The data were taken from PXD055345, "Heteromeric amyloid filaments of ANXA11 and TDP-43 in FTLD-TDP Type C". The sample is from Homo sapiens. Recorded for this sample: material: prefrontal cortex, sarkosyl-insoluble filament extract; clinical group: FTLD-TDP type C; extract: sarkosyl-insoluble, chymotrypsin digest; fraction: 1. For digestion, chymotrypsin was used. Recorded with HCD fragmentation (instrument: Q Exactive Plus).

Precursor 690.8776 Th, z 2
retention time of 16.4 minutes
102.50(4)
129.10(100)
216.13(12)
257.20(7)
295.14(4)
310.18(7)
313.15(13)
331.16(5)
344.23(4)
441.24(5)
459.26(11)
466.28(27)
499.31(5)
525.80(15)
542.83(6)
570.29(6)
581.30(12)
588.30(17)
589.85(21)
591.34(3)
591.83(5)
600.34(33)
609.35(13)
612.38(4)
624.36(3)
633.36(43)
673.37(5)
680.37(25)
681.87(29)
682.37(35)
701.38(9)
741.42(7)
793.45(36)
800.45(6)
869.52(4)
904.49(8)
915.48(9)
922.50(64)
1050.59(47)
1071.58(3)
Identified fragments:
ion	m/z
y_2	310.18
y_3	466.28
y_4	581.30
y_5	680.37
y_6	793.45
y_7	922.50
y_8	1050.59
y_8++	525.80
y_9++	589.85
y_10++	633.36
b_3	331.16
b_4	459.26
b_5	588.30
b_6	701.38
b_7	800.45
b_8	915.48
b_9	1071.58
b_10++	600.34
y_7-H2O	904.49
y_10-H2O++	624.36
b_3-H2O	313.15
b_4-H2O	441.24
b_5-H2O	570.29
b_10-H2O++	591.34
b_10-NH3++	591.83
prec-H2O++	681.87
prec-NH3++	682.37
internal SK	216.13
internal KK	257.20
internal SKK	344.23
Interpretation: N(deam)SKKEIVDRKY
Posterior probability: 99%
Modifications: deamidation on N1; Molecular formula: C60H101N17O20; Calculated monoisotopic mass: 1379.7409 Da; Mass error: -0.2 ppm; Explained intensity: 77%; Protein match: Myelin-associated oligodendrocyte basic protein (MOBP, Q13875); Residues: 34-44; Order not fixed by the main ion series: none